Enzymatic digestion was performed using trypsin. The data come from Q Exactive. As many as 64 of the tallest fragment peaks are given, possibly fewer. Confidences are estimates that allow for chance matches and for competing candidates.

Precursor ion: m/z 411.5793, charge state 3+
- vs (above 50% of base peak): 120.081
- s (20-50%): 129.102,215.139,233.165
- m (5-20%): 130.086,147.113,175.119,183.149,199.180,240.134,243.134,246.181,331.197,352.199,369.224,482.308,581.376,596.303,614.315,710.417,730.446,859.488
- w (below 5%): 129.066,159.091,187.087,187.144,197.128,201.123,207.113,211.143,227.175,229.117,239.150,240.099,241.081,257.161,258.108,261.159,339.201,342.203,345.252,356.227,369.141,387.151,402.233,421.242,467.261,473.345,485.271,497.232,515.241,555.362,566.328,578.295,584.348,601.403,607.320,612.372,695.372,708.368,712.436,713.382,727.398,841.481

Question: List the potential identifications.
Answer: FLIEEQKVVK
Chance of being right: 99%
Not ruled out: -

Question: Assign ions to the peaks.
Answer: imm(F) = 120.08; y1-H2O = 129.10; y1-NH3 = 130.09; y1 = 147.11; internal LI-CO = 199.18; internal IE-CO = 215.14; internal LI = 227.18; a2 = 233.17; internal EQ-H2O = 240.10; internal IE = 243.13; y2 = 246.18; internal QK = 257.16; internal EQ = 258.11; b2 = 261.16; y3 = 345.25; internal QKV = 356.23; internal EEQ-H2O = 369.14; internal EEQ = 387.15; y7-H2O(2+) = 421.24; y4 = 473.35; b4-H2O = 485.27; y5 = 601.40; b5-H2O = 614.32; y6-H2O = 712.44; y6 = 730.45; y7-H2O = 841.48; y7 = 859.49

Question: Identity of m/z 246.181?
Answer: The peak at m/z 246.181 is assigned to y2, which represents the last 2 residues (VK), charge 1+.

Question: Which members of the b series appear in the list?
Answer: b2.

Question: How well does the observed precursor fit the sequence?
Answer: Theoretical m/z = 411.5798, thus error = -1.3 ppm.

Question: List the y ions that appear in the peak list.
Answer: y1, y2, y3, y4, y5, y6 and y7.